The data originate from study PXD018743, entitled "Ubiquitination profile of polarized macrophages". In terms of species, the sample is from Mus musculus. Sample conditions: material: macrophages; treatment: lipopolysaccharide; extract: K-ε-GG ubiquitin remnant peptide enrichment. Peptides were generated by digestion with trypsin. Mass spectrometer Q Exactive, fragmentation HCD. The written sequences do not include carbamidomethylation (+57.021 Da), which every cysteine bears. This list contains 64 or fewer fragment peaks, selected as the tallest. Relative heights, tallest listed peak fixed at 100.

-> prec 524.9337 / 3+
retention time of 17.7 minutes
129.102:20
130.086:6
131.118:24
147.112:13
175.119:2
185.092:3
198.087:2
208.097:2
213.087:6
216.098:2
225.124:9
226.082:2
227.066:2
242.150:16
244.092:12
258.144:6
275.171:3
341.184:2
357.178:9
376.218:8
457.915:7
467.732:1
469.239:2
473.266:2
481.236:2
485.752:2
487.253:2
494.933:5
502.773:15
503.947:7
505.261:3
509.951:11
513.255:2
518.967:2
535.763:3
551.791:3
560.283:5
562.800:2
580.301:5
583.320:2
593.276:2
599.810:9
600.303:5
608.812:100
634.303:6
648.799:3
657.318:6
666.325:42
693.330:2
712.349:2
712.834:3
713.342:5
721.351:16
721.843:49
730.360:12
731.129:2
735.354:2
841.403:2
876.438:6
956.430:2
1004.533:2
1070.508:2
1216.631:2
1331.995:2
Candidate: IQDPDKK[GG]EETQK (prob. 95%)
Mods: a diglycine remnant of ubiquitin on K7 | Formula: C65H109N19O26 | Error: +0.1 ppm | Intensity explained: 77%
Assignments:
147.11	y1+
275.17	y2+
376.22	y3+
505.26	y4+
634.30	y5+
876.44	y6+
1004.53	y7+
502.77	y7++
560.28	y8++
1216.63	y9+
608.81	y9++
666.33	y10++
730.36	y11++
242.15	b2+
357.18	b3+
129.10	y1-H2O+
130.09	y1-NH3+
258.14	y2-NH3+
487.25	y4-H2O+
599.81	y9-H2O++
600.30	y9-NH3++
657.32	y10-H2O++
721.35	y11-H2O++
721.84	y11-NH3++
225.12	b2-NH3+
185.09	DP-CO internal
213.09	DP internal
216.10	QD-CO internal
244.09	QD internal
341.18	PDK internal
583.32	PDKK[GG] internal
841.40	PDKK[GG]EE internal